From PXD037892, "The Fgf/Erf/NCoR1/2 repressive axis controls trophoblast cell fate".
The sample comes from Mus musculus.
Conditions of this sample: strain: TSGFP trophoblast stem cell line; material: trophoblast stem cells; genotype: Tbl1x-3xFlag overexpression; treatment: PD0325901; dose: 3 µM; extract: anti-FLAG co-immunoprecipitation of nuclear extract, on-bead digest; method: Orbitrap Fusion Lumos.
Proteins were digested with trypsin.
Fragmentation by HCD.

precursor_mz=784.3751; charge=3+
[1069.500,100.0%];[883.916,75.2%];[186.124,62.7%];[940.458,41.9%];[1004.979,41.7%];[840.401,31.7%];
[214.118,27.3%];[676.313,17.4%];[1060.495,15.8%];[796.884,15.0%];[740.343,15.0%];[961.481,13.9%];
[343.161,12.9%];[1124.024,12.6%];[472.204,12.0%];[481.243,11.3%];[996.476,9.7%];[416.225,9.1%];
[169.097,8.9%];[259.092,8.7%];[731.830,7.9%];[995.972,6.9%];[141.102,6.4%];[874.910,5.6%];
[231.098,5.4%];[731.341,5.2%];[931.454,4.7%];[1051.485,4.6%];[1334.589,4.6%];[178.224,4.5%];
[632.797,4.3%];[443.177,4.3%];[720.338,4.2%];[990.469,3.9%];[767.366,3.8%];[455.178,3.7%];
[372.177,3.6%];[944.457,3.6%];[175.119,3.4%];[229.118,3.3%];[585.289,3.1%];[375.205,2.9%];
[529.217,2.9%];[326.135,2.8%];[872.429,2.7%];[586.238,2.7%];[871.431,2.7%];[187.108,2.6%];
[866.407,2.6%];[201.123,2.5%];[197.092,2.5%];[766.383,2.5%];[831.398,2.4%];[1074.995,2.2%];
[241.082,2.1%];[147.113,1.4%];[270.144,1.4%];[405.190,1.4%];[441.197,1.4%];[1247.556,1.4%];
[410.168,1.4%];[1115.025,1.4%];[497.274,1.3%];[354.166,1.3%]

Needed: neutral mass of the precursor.
2350.103 Da [(m/z − 1.00728) × 3].

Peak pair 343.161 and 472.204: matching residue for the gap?
Here the gap is 129.043, a match for glutamate (E) with its residue mass of 129.043.

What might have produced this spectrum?
NVEELSSLQSSTDTSSNRPGSR
Match confidence: high, 99%

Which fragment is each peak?
y1 (175.119) | y4 (416.225) | y9 (961.481) | y9++ (481.243) | y12++ (632.797) | y13++ (676.313) | y14++ (740.343) | y15++ (796.884) | y16++ (840.401) | y17++ (883.916) | y18++ (940.458) | y19++ (1004.979) | y20++ (1069.500) | b2 (214.118) | b3 (343.161) | b4 (472.204) | b5 (585.289) | b8 (872.429) | y9-NH3 (944.457) | y12-NH3 (1247.556) | y13-NH3 (1334.589) | y14-H2O++ (731.341) | y14-NH3++ (731.830) | y16-H2O++ (831.398) | y17-H2O++ (874.910) | y18-H2O++ (931.454) | y19-H2O++ (995.972) | y20-H2O++ (1060.495) | b2-NH3 (197.092) | b3-NH3 (326.135) | b4-NH3 (455.178) | a2 (186.124) | int LS (201.123) | int VE (229.118) | int EE-CO (231.098) | int EE-H2O (241.082) | int EE (259.092) | int EEL-H2O (354.166) | int EEL (372.177) | y19-H2O++ iso1 (996.476)

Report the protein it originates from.
Zinc finger protein 592 (Znf592, Q8BHZ4), residues 920 to 941 (other genes whose proteins hold it: 1).

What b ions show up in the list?
b2, b3, b4, b5 and b8.

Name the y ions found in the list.
y1, y4, y9, y12, y13, y14, y15, y16, y17, y18, y19 and y20.

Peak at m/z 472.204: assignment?
m/z 472.204: b4, the first 4 residues (NVEE), charge 1+.